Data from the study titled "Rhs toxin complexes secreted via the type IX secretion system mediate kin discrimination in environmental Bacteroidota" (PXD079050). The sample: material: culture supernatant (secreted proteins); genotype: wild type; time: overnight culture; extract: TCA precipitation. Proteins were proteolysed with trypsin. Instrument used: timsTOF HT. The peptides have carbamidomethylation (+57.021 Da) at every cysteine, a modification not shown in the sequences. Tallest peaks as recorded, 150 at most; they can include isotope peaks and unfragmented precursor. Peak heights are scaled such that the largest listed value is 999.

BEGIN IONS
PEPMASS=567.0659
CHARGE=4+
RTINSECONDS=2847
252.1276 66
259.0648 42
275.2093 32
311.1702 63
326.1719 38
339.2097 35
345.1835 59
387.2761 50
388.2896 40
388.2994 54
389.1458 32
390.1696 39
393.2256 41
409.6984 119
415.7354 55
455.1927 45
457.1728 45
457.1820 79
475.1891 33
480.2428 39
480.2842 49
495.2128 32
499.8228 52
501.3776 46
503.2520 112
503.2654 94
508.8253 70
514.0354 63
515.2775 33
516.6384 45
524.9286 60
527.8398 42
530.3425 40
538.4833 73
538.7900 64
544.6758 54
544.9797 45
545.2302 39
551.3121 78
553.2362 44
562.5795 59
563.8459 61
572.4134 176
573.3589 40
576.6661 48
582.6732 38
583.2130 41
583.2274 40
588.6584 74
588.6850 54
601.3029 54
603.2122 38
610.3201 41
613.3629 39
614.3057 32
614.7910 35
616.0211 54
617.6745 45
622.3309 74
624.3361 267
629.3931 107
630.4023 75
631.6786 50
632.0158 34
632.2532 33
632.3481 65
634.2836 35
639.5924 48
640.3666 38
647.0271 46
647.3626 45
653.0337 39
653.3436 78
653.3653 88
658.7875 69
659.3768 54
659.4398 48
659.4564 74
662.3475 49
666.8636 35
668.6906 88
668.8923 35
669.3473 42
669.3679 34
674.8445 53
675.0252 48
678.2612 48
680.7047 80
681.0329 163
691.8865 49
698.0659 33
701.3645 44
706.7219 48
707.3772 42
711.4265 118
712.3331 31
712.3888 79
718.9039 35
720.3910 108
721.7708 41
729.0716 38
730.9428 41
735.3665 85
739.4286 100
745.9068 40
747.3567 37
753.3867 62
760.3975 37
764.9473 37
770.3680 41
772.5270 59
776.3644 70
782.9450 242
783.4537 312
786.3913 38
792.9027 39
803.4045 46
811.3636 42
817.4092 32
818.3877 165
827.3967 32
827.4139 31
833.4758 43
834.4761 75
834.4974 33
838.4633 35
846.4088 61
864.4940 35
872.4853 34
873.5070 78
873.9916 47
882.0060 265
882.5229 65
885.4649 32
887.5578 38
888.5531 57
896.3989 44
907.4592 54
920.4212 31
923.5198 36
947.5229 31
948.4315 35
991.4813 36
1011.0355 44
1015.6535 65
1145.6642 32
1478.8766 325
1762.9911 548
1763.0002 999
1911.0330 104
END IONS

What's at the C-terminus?
K = lysine.

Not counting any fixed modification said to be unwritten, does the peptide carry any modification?
Yes, the peptide has oxidation on M4.

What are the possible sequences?
* IIEM(+15.99)PTSGYIEKDLSAILKK: 99%

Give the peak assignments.
1762.99 y16+ | 783.45 y14++ isotope | 882.01 y16++ | 782.95 y14++ | 572.41 y5+ | 503.25 b4+ | 629.39 y11++ | 739.43 y13++ | 1015.65 y9+ | 563.85 y10-H2O++ | 772.53 y7+ | 388.30 y3+ | 499.82 y9-NH3++ | 659.44 y6+ | 501.38 y4+ | 701.36 b6+ | 1011.04 y18-H2O++ | 833.48 y15++ | 770.37 b7-H2O+ | 390.17 internal IEM(+15.99) | 887.56 y8+ | 747.36 b13++ | 475.19 internal EM(+15.99)PT | 827.40 b8-H2O+ | 275.21 y2+

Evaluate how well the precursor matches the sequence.
Using the theoretical m/z of 567.0657, one obtains an error of +0.3 ppm.